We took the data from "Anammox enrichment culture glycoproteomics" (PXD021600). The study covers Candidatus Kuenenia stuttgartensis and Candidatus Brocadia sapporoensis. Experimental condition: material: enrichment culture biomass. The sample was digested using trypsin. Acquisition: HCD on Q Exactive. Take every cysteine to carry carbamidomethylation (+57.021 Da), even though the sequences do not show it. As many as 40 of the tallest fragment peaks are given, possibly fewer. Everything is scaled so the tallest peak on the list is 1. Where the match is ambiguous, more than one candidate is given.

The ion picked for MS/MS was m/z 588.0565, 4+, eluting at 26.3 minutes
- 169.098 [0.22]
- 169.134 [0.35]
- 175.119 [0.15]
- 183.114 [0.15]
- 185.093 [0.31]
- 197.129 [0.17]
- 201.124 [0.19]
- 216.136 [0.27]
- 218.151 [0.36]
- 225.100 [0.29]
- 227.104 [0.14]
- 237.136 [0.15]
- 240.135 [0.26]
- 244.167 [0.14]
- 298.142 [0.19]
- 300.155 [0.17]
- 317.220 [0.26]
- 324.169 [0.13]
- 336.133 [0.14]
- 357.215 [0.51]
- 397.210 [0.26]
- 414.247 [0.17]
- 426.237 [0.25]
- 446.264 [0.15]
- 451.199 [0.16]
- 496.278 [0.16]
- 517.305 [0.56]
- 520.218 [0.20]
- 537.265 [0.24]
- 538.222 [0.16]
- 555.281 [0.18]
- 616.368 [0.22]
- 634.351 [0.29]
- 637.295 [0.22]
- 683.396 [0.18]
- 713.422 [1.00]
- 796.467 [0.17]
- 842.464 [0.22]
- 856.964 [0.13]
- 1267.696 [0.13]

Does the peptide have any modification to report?
Modifications to report: none.

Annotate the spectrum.
218.151 = y2 +AK, 317.220 = y3 +V, 446.264 = y4 +E, 517.305 = y5 +A, 616.368 = y6 +V, 713.422 = y7 +P, 357.215 = y7^2, 842.464 = y8 +E, 1267.696 = y12, 634.351 = y12^2, 856.964 = y16^2, 185.093 = b2 +SP, 538.222 = b5 +ESH, 637.295 = b6 +V, 201.124 = y2-NH3, 520.218 = b5-H2O, 169.098 = internal PA, 169.134 = internal PV-CO, 197.129 = internal PV, 216.136 = internal SK, 225.100 = internal SH, 227.104 = internal PE, 237.136 = internal HV, 298.142 = internal PAE, 300.155 = internal VAE, 324.169 = internal SHV, 397.210 = internal EPVA, 426.237 = internal KPAE, 451.199 = internal PESH, 496.278 = internal PVAEV, 555.281 = internal PAEKE

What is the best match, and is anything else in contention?
SPESHVTESKPAEKEPVAEVAK [99%]